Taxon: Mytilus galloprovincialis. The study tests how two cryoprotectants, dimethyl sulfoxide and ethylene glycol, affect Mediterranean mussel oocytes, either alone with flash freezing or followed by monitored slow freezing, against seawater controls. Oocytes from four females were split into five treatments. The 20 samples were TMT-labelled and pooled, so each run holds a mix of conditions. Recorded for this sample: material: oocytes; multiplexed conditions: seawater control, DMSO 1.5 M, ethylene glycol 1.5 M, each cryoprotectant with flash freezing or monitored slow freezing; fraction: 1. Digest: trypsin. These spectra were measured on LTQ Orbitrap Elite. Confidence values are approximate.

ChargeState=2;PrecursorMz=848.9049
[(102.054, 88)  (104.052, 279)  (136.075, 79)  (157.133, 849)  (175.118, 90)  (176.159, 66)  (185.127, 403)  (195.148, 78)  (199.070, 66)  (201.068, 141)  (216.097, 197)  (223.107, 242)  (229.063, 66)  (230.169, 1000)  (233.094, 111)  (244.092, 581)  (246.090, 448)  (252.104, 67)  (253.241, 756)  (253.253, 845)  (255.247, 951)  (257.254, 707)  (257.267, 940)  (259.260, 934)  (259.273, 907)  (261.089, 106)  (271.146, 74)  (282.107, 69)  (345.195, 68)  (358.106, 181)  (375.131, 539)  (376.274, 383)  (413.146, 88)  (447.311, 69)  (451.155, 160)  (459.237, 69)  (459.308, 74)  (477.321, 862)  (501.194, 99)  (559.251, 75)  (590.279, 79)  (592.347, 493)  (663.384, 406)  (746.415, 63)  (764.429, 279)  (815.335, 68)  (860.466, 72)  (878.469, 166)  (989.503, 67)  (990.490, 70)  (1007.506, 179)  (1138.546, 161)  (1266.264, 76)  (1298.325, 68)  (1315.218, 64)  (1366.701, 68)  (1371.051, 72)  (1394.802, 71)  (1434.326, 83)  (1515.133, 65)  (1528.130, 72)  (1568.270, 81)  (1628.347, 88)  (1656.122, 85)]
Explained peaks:
y1	376.274
y2	477.321
y3	592.347
y4	663.384
y5	764.429
y6	878.469
y7	1007.506
y8	1138.546
b2	185.127
b5	559.251
y2-H2O	459.308
y5-H2O	746.415
y6-H2O	860.466
y7-H2O	989.503
y7-NH3	990.490
a2	157.133
internal MNE	375.131
immonium E	102.054
immonium M	104.052
whole tag	230.169
First choice: AIMNEMENTADTK[+229.1629]
ID confidence: 99%
Modifications: a TMT 6/10/11-plex tag on K13
Elemental formula: C66[13C]4H118N17[15N]O26S2
Monoisotopic mass: 1695.8011 Da
Mass error: -3.4 ppm
Explained intensity: 39%
Bonds covered: 9 of 12
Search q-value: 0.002
Precursor neutral mass: 1695.795 Da
Residues whose order the peaks leave open: A1-I2, M3-E5